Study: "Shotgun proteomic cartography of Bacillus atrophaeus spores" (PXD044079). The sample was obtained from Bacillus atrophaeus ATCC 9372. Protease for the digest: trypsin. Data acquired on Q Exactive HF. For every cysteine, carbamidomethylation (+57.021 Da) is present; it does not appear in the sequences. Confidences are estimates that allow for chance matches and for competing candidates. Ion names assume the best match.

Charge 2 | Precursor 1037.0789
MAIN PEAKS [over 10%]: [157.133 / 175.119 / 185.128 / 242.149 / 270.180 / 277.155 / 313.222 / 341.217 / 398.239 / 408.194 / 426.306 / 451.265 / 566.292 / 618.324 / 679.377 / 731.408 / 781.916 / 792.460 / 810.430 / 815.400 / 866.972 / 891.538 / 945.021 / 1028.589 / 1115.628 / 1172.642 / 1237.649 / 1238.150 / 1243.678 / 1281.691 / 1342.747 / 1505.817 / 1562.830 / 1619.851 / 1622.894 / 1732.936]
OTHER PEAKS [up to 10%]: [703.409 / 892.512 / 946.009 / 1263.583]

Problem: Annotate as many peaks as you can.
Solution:
175.119 y1
451.265 y3
566.292 y4
679.377 y5
792.460 y6
1028.589 y8
1115.628 y9
1172.642 y10
1243.678 y11
1342.747 y12
1505.817 y13
1562.830 y14
781.916 y14^2+
1619.851 y15
810.430 y15^2+
1732.936 y16
866.972 y16^2+
945.021 y18^2+
185.128 b2
242.149 b3
341.217 b4
731.408 b8
1281.691 b14
1622.894 b17
157.133 a2
313.222 a4
703.409 a8
270.180 internal-IGV
277.155 internal-YL

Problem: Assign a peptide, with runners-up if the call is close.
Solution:
* AIGVLGGYVAGSHVLIDYLR (prob. 99%)

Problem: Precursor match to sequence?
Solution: The error is +0.7 ppm relative to the theoretical m/z of 1037.0782.

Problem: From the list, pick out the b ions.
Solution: b2, b3, b4, b8, b14 and b17.